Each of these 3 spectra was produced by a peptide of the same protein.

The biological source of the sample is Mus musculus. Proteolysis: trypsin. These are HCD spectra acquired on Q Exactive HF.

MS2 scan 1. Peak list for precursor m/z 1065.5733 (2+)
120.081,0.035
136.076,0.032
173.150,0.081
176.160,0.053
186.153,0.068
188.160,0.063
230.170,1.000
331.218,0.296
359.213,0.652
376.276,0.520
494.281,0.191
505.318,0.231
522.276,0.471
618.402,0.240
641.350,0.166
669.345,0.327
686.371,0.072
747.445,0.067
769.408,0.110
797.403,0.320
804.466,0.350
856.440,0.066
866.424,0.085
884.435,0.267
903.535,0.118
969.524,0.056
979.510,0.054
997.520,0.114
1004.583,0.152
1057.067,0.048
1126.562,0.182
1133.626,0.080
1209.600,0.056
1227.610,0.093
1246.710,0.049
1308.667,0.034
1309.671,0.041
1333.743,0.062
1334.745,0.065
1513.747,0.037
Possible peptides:
* [+229.1629]-EYFQSLETVGELEK[+229.1629]	99%
What each peak is: 230.170 is whole tag; 359.213 is b1; 376.276 is y1; 522.276 is b2; 804.466 is y5; 669.345 is b3; 797.403 is b4; 331.218 is a1; 884.435 is b5; 618.402 is y3; 505.318 is y2; 494.281 is a2; 1126.562 is b7; 641.350 is a3; 1004.583 is y7; 903.535 is y6; 997.520 is b6; 769.408 is a4; 1227.610 is b8; 866.424 is b5-18; 1133.626 is y8; 747.445 is y4; 856.440 is a5; 1334.745 is y10 M+1; 1333.743 is y10; 969.524 is a6; 1209.600 is b8-18; 979.510 is b6-18; 1246.710 is y9; 1057.067 is precursor-17^2+; 1309.671 is b9-18 M+1; 120.081 is Imm-F; 1308.667 is b9-18; 136.076 is Imm-Y

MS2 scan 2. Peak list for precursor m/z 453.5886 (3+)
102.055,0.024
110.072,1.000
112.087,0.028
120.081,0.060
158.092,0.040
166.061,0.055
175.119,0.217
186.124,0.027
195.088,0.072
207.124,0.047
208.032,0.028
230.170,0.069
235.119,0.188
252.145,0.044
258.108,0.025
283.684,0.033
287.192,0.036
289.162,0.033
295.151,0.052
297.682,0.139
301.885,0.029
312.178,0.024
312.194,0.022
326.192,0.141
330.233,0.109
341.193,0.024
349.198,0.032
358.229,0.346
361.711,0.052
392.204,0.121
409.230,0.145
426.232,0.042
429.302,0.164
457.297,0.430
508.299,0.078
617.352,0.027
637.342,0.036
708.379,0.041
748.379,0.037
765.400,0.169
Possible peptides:
* [+229.1629]-GAVHGAEVPHR	99%
What each peak is: 110.072 is Imm-H; 457.297 is b3; 358.229 is b2; 175.119 is y1; 235.119 is int PH; 765.400 is y7; 429.302 is a3; 409.230 is y3; 326.192 is b5^2+; 297.682 is b4^2+; 392.204 is y3-17; 330.233 is a2; 508.299 is y4; 195.088 is int HG; 230.170 is whole tag; 295.151 is y2-17; 361.711 is b6^2+; 207.124 is int PH-28; 426.232 is b7^2+; 708.379 is y6; 158.092 is y1-17; 748.379 is y7-17; 637.342 is y5; 287.192 is b1; 112.087 is Imm-R-17; 258.108 is int GAE; 102.055 is Imm-E; 312.178 is y2

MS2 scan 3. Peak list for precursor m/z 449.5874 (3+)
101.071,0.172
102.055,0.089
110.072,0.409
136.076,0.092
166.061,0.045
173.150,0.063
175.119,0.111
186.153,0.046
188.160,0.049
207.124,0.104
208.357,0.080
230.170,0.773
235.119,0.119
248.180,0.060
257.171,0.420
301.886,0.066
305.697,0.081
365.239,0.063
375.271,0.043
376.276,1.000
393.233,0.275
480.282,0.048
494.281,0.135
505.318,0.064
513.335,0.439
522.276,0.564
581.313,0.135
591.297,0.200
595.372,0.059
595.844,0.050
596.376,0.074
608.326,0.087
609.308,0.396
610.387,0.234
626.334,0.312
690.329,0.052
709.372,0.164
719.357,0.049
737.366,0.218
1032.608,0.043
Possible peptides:
* [+229.1629]-YESQPHK[+229.1629]	99%
What each peak is: 376.276 is y1; 230.170 is whole tag; 522.276 is b2; 513.335 is y2; 257.171 is y2^2+; 110.072 is Imm-H; 609.308 is b3; 393.233 is b1; 610.387 is y3; 737.366 is b4; 591.297 is b3-18; 101.071 is Imm-Q; 709.372 is a4; 581.313 is a3; 494.281 is a2; 235.119 is int PH; 207.124 is int PH-28; 136.076 is Imm-Y; 102.055 is Imm-E; 305.697 is y3^2+; 365.239 is a1; 719.357 is b4-18

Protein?
Isoform 3 of Titin (Ttn, A2ASS6-3).